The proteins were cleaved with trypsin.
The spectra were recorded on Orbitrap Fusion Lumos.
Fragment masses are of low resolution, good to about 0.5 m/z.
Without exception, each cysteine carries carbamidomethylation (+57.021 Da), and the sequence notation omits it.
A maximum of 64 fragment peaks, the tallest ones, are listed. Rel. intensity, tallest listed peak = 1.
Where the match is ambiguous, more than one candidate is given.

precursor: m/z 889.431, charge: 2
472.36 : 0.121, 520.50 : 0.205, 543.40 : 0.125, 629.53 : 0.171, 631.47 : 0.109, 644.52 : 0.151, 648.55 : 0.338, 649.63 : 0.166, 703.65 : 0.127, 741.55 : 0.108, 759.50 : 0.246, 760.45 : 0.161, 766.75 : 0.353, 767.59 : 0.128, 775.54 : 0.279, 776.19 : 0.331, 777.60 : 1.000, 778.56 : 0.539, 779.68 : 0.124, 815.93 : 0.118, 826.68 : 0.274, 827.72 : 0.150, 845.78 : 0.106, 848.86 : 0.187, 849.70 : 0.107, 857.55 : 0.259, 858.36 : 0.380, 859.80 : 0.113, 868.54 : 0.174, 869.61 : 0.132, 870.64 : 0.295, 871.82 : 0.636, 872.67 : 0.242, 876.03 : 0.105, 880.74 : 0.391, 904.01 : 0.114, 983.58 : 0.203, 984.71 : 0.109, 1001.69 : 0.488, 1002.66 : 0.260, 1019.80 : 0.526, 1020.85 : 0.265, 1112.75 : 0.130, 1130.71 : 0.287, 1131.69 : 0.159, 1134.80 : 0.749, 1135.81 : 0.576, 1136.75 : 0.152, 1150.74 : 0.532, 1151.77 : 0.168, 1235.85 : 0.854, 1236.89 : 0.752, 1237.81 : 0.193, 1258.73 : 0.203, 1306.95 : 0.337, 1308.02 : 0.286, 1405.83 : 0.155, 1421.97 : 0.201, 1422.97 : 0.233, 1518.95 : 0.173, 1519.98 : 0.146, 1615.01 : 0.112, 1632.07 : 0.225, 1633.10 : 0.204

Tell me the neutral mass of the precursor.
1776.847 Da, found by subtracting 1.00728 from the m/z and multiplying the difference by 2.

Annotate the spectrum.
520.50 → y4
648.55 → y5 +Q
777.60 → y6 +E
1019.80 → y8 +EI
1134.80 → y9 +D
1235.85 → y10 +T
1306.95 → y11 +A
1421.97 → y12 +D
775.54 → y13++ +Q
472.36 → b4
543.40 → b5 +A
644.52 → b6 +T
759.50 → b7 +D
1001.69 → b9 +EI
1130.71 → b10 +E
1258.73 → b11 +Q
1405.83 → b12 +M[Oxidation]
1518.95 → b13 +L
1632.07 → b14 +L
741.55 → b7-H2O
870.64 → b8-H2O
983.58 → b9-H2O
1112.75 → b10-H2O
1615.01 → b14-NH3
880.74 → prec-H2O++
649.63 → y5 iso1
778.56 → y6 iso1
984.71 → b9-H2O iso1
1002.66 → b9 iso1
1020.85 → y8 iso1
1131.69 → b10 iso1
1135.81 → y9 iso1
1236.89 → y10 iso1
1308.02 → y11 iso1
1519.98 → b13 iso1
1633.10 → b14 iso1

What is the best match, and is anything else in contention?
1) LDQDATDEIEQM[Oxidation]LLK	secure

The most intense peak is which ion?
That peak, m/z 777.60, is y6: the last 6 residues (EQMLLK), charge 1+.